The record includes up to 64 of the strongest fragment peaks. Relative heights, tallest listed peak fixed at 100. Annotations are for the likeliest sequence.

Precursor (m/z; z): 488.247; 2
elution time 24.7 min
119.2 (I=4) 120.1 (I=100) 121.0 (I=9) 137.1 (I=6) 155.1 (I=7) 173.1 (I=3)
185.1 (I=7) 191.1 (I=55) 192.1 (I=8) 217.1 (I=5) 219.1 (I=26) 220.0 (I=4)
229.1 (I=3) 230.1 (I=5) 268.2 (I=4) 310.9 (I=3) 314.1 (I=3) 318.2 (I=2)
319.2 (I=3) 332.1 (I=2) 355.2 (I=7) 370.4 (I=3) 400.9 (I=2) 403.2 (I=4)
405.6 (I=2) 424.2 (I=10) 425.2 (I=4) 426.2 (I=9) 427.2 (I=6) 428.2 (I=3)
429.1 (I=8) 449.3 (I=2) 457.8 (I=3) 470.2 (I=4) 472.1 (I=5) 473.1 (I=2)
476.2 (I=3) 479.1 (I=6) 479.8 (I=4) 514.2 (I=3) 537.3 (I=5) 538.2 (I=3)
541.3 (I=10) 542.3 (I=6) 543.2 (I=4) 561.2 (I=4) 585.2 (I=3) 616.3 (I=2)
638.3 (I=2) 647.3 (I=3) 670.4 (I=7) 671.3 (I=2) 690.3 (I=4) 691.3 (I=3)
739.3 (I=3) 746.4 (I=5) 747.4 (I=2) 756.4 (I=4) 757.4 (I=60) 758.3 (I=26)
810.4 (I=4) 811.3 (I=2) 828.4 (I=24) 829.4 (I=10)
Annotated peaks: 155.1 -> y1, 268.2 -> y2, 355.2 -> y3, 426.2 -> y4, 541.3 -> y5, 670.4 -> y6, 757.4 -> y7, 828.4 -> y8, 219.1 -> b2, 137.1 -> y1-H2O, 739.3 -> y7-H2O, 810.4 -> y8-H2O, 690.3 -> b7-H2O, 191.1 -> a2, 671.3 -> y6 isotope, 758.3 -> y7 isotope, 829.4 -> y8 isotope
Match: FASEDASIK[Label:13C(6)15N(2)] - almost certain, 99%
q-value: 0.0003 | Protein match: Endoplasmic reticulum chaperone BiP (KAR2, P16474) | Location: 568-576 | Species: Saccharomyces cerevisiae | Precursor neutral mass: 974.479 Da | Order not shown by the fragments: none

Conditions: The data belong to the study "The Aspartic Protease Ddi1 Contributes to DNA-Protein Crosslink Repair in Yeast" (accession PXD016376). The analysed material came from Saccharomyces cerevisiae. Recorded for this sample: material: chromatin fraction. enzyme=trypsin. Spectra were recorded on Orbitrap Fusion using HCD fragmentation. Expect fragment mass errors of up to 0.5 m/z.